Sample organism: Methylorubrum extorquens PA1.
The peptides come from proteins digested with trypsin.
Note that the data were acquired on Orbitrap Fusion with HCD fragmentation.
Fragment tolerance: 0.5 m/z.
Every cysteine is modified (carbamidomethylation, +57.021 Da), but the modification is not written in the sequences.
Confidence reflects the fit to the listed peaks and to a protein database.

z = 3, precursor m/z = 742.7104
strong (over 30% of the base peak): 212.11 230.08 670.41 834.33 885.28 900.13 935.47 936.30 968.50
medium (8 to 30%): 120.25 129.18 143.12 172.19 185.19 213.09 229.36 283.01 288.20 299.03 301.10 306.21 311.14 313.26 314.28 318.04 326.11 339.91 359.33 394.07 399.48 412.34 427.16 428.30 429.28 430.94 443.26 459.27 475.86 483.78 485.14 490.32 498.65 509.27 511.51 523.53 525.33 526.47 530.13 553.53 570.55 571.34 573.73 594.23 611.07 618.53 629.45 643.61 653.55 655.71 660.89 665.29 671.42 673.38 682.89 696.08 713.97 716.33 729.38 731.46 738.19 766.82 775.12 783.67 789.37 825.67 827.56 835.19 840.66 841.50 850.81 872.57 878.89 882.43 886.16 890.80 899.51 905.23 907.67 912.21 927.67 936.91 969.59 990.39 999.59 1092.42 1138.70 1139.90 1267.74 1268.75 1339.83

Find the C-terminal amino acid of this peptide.
Arginine, i.e. R.

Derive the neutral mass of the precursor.
Multiplying (m/z − 1.00728) by 3 gives a neutral mass of 2225.109 Da.

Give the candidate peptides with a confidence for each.
GATQAMTNLAEGIQGLVQHMR (confidence 0.99)

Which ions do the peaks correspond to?
935.47: y17 2+; 670.41: y5; 230.08: b3; 212.11: b3-H2O; 834.33: y15 2+; 968.50: y8; 783.67: y14 2+ or y6; 899.51: y16 2+; 840.66: y7; 306.21: y2; 429.28: b5; 571.34: y4; 671.42: y5 isotope; 129.18: b2; 1138.70: y10; 1267.74: y11; 443.26: y3; 1268.75: y11 isotope; 969.59: y8 isotope; 288.20: y2-H2O

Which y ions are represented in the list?
y2, y3, y4, y5, y7, y8, y10, y11, y15, y16 and y17.